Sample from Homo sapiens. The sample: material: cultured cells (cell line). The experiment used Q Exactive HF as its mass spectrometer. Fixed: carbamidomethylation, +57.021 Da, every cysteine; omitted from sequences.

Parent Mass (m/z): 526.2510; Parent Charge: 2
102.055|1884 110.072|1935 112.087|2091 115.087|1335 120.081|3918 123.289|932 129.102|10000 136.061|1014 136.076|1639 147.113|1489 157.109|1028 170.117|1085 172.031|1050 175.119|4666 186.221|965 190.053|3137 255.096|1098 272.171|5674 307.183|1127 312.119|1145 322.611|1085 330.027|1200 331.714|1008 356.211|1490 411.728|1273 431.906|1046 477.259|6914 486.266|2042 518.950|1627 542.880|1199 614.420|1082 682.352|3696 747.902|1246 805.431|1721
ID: unassigned